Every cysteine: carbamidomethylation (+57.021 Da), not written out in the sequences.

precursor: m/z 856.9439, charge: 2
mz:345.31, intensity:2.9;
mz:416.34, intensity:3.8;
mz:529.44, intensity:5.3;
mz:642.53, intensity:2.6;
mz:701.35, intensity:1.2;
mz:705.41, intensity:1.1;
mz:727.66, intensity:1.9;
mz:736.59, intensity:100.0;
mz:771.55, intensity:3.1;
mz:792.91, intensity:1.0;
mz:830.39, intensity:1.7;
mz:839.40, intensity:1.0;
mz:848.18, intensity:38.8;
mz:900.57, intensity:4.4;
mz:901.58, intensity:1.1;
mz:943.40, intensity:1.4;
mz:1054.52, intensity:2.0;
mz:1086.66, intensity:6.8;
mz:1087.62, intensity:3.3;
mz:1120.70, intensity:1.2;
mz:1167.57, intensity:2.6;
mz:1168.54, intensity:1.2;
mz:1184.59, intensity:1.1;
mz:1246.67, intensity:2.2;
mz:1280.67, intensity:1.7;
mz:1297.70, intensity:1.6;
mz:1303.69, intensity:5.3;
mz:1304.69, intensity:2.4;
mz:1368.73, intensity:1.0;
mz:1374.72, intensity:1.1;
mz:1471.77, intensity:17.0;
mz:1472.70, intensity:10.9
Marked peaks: 345.31 -> y3, 416.34 -> y4, 529.44 -> y5, 642.53 -> y6, 771.55 -> y7, 900.57 -> y8, 1086.66 -> y9, 1246.67 -> y10, 1303.69 -> y11, 1471.77 -> y13, 736.59 -> y13++, 1184.59 -> b10, 1297.70 -> b11, 1368.73 -> b12, 1054.52 -> b9-NH3, 1167.57 -> b10-NH3, 1280.67 -> b11-NH3, 848.18 -> precursor-H2O++, 901.58 -> y8 iso1, 1087.62 -> y9 iso1, 1168.54 -> b10-NH3 iso1, 1304.69 -> y11 iso1, 1472.70 -> y13 iso1
Suggested sequence: QLPAGCWEEILAGLR (0.99)
PTMs: only the fixed ones
Elemental formula: C76H121N21O22S
Mass error: +1.0 ppm
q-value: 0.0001
Protein match: pyruvate, phosphate dikinase (CHLRE_17g734548v5, A0A2K3CR97)
Protein positions: 140-154
Taxon: Chlamydomonas reinhardtii
Precursor neutral mass: 1711.873 Da
Residues the ladder does not order: Q1-L2, P3-A4, G13-R15

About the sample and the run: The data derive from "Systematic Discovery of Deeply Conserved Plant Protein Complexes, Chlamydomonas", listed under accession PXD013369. The sample under study is from Chlamydomonas reinhardtii. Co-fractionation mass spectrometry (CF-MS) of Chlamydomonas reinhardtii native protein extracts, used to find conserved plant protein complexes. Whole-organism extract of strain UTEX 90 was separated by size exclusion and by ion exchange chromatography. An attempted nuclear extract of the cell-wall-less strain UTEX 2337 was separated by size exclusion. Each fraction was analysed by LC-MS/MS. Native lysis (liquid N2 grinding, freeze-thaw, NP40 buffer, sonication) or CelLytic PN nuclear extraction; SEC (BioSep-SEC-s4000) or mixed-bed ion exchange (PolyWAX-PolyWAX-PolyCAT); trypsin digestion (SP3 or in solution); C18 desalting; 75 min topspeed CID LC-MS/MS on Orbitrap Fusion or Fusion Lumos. Experimental condition: run type: fraction series; material: whole cells; fraction: 50. The protease used was trypsin. Tandem mass spectra were obtained by CID. Fragment m/z values are accurate only to about 0.5.